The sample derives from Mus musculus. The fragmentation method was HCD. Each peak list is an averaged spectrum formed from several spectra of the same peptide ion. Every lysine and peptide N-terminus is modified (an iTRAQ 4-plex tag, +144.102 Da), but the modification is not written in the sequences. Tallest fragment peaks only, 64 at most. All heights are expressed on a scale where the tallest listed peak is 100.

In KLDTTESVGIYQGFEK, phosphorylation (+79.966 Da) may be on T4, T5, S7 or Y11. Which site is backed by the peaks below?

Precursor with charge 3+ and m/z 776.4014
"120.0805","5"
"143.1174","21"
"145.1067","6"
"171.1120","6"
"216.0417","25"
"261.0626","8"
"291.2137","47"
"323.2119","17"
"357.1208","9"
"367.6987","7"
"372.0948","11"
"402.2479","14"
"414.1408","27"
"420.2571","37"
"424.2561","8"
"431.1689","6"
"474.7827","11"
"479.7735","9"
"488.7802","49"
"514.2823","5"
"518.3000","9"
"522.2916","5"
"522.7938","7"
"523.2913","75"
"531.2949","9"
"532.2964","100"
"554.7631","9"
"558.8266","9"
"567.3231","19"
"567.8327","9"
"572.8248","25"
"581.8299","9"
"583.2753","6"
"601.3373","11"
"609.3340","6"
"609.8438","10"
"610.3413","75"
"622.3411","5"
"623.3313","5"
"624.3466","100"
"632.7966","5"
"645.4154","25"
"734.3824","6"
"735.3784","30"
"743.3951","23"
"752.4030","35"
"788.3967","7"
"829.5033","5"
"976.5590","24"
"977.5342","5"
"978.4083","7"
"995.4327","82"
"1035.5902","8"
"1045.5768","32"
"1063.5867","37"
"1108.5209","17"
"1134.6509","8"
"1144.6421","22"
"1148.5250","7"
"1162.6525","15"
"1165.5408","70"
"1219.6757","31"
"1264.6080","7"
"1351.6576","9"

KLDTTESVGIY[Phospho]QGFEK, with Y11 as the site. Compatible with b(7) 2+ at 532.2964, b(9) 2+ at 610.3413 and y(6) at 995.4327: Y11. Not compatible: S7. The modification must be on Y11, not on T5, to fit b(7) 2+ at 532.2964, b(9) 2+ at 610.3413 and y(6) at 995.4327. Agreement with b(7) 2+ at 532.2964, b(9) 2+ at 610.3413 and y(6) at 995.4327 is found for Y11 but not for T4.

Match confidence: confident, 99%
Ion assignments: y(1) = 291.2137 | y(2) = 420.2571 | y(3) = 567.3231 | y(4) = 624.3466 | y(5) = 752.4030 | y(6) = 995.4327 | y(7) = 1108.5209 | y(7) 2+ = 554.7631 | y(8) = 1165.5408 | y(8) 2+ = 583.2753 | y(9) = 1264.6080 | b(3) = 645.4154 | b(3) 2+ = 323.2119 | b(5) 2+ = 424.2561 | b(6) = 976.5590 | b(6) 2+ = 488.7802 | b(7) = 1063.5867 | b(7) 2+ = 532.2964 | b(8) = 1162.6525 | b(8) 2+ = 581.8299 | b(9) = 1219.6757 | b(9) 2+ = 610.3413 | b(11) 2+ = 788.3967 | y(2)-H2O = 402.2479 | y(5)-NH3 = 735.3784 | y(5)-H2O 2+ = 367.6987 | y(6)-NH3 = 978.4083 | b(5)-H2O = 829.5033 | b(6)-H2O 2+ = 479.7735 | b(7)-H2O = 1045.5768 | b(7)-H2O 2+ = 523.2913 | b(8)-H2O = 1144.6421 | b(8)-H2O 2+ = 572.8248 | b(9)-H2O 2+ = 601.3373 | a(7) = 1035.5902 | a(8) = 1134.6509 | GI-CO internal = 143.1174 | GI internal = 171.1120 | IY[Phospho] internal = 357.1208 | Y[Phospho]Q internal = 372.0948 | GIY[Phospho] internal = 414.1408 | imm(F) = 120.0805 | imm(Y(ph)) = 216.0417 | whole tag = 145.1067